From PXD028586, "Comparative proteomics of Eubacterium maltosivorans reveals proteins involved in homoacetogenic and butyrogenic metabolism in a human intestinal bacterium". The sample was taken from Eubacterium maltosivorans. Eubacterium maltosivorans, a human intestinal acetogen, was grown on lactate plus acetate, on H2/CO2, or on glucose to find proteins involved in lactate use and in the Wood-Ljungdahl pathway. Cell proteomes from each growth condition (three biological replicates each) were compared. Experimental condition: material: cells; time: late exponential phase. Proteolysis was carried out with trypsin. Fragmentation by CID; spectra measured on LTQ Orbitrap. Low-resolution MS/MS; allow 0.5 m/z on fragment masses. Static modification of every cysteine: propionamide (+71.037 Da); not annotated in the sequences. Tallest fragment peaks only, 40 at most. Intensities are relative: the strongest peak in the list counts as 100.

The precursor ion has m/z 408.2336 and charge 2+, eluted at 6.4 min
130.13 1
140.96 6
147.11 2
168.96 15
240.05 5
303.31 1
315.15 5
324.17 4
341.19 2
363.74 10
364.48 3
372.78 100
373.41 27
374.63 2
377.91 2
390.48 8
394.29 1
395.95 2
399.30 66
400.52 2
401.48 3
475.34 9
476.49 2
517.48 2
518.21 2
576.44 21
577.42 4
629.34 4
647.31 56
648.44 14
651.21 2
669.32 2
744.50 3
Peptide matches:
1. APATATGVK (confidence 0.99)
Modified residues: none | Calculated mass: 814.4549 Da | Intensity explained: 85% | Organism: Eubacterium maltosivorans | Precursor neutral mass: 814.453 Da | Order taken from the database: A5-V8
Marked peaks: {"y8(2+)": 372.78, "parent-H2O(2+)": 399.30, "y7": 647.31, "y6": 576.44, "b2": 168.96, "y7 isotope": 648.44, "y8-H2O(2+)": 363.74, "y5": 475.34, "a2": 140.96, "y7-H2O(2+)": 315.15, "b3": 240.05, "y7-H2O": 629.34, "y6 isotope": 577.42, "y8": 744.50, "b4": 341.19, "b8": 669.32, "y1": 147.11, "b8-H2O": 651.21, "y5 isotope": 476.49}